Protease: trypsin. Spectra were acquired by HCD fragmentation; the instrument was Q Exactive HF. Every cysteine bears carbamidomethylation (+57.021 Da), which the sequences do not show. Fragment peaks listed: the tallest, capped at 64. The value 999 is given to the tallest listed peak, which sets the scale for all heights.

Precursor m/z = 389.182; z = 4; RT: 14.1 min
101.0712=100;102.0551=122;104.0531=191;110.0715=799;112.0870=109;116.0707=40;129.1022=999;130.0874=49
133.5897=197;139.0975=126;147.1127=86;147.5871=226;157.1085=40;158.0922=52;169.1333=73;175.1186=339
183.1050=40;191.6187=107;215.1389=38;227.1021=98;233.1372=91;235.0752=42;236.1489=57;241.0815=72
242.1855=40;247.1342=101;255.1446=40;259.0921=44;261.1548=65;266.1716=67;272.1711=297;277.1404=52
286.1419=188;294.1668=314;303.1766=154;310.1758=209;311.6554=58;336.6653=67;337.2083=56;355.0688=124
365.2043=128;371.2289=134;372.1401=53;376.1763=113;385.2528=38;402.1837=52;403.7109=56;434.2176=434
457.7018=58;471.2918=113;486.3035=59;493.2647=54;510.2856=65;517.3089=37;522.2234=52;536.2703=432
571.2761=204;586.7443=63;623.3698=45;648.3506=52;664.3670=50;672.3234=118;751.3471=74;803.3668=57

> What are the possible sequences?
RHAQEEMTHMQR (confident)

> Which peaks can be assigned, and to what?
110.0715 is immonium H, 434.2176 is y3+, 175.1186 is y1+, 294.1668 is b2+, 147.5871 is b2++, 571.2761 is y4+, 104.0531 is immonium M, 286.1419 is y4++, 303.1766 is y2+, 365.2043 is b3+, 102.0551 is immonium E, 672.3234 is y5+, 376.1763 is b6++, 112.0870 is immonium R-NH3, 247.1342 is b4++, 101.0712 is immonium Q, 751.3471 is b6+, 241.0815 is internal EE-H2O, 336.6653 is y5++, 266.1716 is a2+, 586.7443 is y9-NH3++, 457.7018 is y7-H2O++, 311.6554 is b5++, 803.3668 is y6+, 337.2083 is a3+, 493.2647 is b4+, 402.1837 is y6++, 158.0922 is y1-NH3+, 522.2234 is y8-H2O++, 277.1404 is b2-NH3+, 259.0921 is internal EE, 183.1050 is b3++, 157.1085 is y1-H2O+